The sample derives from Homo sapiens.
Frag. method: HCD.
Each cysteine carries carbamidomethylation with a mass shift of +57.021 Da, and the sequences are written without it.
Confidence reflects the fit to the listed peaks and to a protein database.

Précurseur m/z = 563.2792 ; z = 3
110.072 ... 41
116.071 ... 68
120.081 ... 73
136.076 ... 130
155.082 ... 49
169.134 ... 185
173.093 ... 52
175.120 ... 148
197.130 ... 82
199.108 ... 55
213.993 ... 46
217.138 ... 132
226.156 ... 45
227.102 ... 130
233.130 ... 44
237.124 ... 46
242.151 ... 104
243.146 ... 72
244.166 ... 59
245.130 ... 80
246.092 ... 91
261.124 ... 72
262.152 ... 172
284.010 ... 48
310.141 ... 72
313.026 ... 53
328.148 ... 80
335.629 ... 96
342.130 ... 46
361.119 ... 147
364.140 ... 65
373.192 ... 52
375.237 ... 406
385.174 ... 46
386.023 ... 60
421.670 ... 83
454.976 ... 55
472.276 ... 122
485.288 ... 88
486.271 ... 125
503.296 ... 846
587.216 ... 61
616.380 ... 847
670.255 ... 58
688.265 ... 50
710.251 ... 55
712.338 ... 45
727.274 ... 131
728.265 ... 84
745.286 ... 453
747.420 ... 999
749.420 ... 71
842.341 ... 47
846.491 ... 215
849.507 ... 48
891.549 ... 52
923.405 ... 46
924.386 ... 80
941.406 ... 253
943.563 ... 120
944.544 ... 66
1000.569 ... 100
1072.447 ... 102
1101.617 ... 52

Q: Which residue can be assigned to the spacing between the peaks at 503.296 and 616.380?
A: Here the gap is 113.084, a match for leucine or isoleucine (L/I) with its residue mass of 113.084.

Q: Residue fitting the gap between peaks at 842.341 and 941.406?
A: The gap is 99.065, which matches valine (V), residue mass 99.068.

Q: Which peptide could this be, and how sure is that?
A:
1. MNDPETGPVMLQISR - 0.99

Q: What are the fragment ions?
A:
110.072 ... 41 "unassigned"
116.071 ... 68 "unassigned"
120.081 ... 73 "unassigned"
136.076 ... 130 "unassigned"
155.082 ... 49 "internal GP"
169.134 ... 185 "internal PV-CO"
173.093 ... 52 "unassigned"
175.120 ... 148 "y_1"
197.130 ... 82 "internal PV"
199.108 ... 55 "internal PE-CO"
213.993 ... 46 "unassigned"
217.138 ... 132 "unassigned"
226.156 ... 45 "unassigned"
227.102 ... 130 "internal PE"
233.130 ... 44 "unassigned"
237.124 ... 46 "unassigned"
242.151 ... 104 "internal LQ"
243.146 ... 72 "y_4-H2O^2"
244.166 ... 59 "unassigned"
245.130 ... 80 "unassigned"
246.092 ... 91 "b_2"
261.124 ... 72 "unassigned"
262.152 ... 172 "y_2"
284.010 ... 48 "unassigned"
310.141 ... 72 "unassigned"
313.026 ... 53 "unassigned"
328.148 ... 80 "unassigned"
335.629 ... 96 "unassigned"
342.130 ... 46 "internal DPE"
361.119 ... 147 "b_3"
364.140 ... 65 "unassigned"
373.192 ... 52 "internal MLQ"
375.237 ... 406 "y_3"
385.174 ... 46 "internal PETG"
386.023 ... 60 "unassigned"
421.670 ... 83 "unassigned"
454.976 ... 55 "unassigned"
472.276 ... 122 "y_8^2"
485.288 ... 88 "y_4-H2O"
486.271 ... 125 "y_4-NH3"
503.296 ... 846 "y_4"
587.216 ... 61 "b_5"
616.380 ... 847 "y_5"
670.255 ... 58 "b_6-H2O"
688.265 ... 50 "b_6"
710.251 ... 55 "unassigned"
712.338 ... 45 "unassigned"
727.274 ... 131 "b_7-H2O"
728.265 ... 84 "b_7-NH3"
745.286 ... 453 "b_7"
747.420 ... 999 "y_6"
749.420 ... 71 "unassigned"
842.341 ... 47 "b_8"
846.491 ... 215 "y_7"
849.507 ... 48 "unassigned"
891.549 ... 52 "unassigned"
923.405 ... 46 "b_9-H2O"
924.386 ... 80 "b_9-NH3"
941.406 ... 253 "b_9"
943.563 ... 120 "unassigned"
944.544 ... 66 "unassigned"
1000.569 ... 100 "y_9"
1072.447 ... 102 "b_10"
1101.617 ... 52 "y_10"

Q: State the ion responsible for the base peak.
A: The ion at m/z 747.420 is y_6, corresponding to the last 6 residues (MLQISR), charge 1+.

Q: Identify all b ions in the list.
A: b2, b3, b5, b6, b7, b8, b9 and b10.

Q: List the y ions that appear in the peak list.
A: y1, y2, y3, y4, y5, y6, y7, y8, y9 and y10.